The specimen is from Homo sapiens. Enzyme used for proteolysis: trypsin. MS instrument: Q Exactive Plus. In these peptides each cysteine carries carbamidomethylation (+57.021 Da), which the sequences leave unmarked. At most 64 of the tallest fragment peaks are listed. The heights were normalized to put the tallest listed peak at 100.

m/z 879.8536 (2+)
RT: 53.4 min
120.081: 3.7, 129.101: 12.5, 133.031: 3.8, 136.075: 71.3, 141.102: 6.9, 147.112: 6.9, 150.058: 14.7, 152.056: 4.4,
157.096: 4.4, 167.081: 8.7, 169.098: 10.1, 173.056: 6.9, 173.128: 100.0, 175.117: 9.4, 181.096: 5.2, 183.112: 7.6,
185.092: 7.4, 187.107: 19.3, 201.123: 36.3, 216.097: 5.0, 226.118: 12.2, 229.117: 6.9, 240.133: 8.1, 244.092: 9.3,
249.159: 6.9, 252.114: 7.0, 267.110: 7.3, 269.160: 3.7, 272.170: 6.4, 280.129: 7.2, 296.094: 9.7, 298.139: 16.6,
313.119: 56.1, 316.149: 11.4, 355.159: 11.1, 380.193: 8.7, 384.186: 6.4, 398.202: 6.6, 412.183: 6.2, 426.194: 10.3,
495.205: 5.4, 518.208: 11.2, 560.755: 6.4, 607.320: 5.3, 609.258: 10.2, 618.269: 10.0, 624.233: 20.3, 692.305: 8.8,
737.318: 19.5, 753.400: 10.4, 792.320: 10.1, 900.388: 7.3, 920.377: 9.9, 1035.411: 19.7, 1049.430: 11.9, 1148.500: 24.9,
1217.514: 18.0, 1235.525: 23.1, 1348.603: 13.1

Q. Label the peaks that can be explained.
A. 150.058 y1, 313.119 y2, 692.305 y5, 1049.430 y8, 1148.500 y9, 201.123 b2, 316.149 b3, 1217.514 y10-98, 183.112 b2-18, 298.139 b3-18, 355.159 b4-18, 426.194 b5-18, 1235.525 b12-98, 618.269 b12-98(2+), 1348.603 b13-98, 173.128 a2, 173.056 int DG, 216.097 int NE-28, 229.117 int LD, 244.092 int NE, 267.110 int HE, 380.193 int HEI, 136.075 imm(Y)

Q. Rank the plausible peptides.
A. SLDGAS[+79.9663]VNENHEIYM
Probability correct: 0.95
Lower-ranked matches: none in contention

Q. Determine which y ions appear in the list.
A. y1, y2, y5, y8 and y9.

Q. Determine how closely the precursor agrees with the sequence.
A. The calculated m/z is 879.8557, so the error is -2.3 ppm.